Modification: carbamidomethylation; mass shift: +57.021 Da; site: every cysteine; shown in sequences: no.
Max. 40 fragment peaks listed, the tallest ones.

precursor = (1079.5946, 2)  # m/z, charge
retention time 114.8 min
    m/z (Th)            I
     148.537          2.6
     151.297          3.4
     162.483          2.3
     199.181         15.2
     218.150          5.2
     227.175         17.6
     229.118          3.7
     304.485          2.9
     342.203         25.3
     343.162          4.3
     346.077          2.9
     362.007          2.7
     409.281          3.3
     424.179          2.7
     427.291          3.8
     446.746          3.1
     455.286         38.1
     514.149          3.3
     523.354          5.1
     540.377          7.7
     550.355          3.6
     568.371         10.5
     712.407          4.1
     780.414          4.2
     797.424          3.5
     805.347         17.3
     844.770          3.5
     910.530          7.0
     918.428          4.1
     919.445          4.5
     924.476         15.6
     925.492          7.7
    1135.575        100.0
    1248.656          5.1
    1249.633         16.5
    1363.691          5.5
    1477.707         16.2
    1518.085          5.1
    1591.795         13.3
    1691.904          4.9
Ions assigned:
y2 +AK 218.150
y6 712.407
y8 +PD 924.476
y10 +PN 1135.575
y11 +I 1248.656
y12 +D 1363.691
y13 +N 1477.707
b2 +LI 227.175
b4 +LD 455.286
b5 +L 568.371
b8 +LND 910.530
b5-18 550.355
a2 199.181
a4 427.291
a5 540.377
internal-LD 229.118
internal-ILD 342.203
internal-LND 343.162
Assignment: LILDLLNDIPNPDYFAIAK
Confidence: very high
Competing matches: n/a
Modifications: none
Chemical formula: C102H160N22O29
Calculated mass: 2157.1722 Da
Bonds covered: 10 of 18
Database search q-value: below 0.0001
Taxon: Sordaria macrospora
Measured neutral mass: 2157.175 Da

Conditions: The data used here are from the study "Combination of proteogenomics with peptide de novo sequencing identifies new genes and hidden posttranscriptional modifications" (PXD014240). The specimen is from Sordaria macrospora. Experimental condition: strain: R19027 (wild type); genotype: wild type; genome: PRJNA391581; material: mycelium; time: 7 days; medium: BMM liquid medium; method: trypsin digestion, pH 8. Proteolysis: trypsin.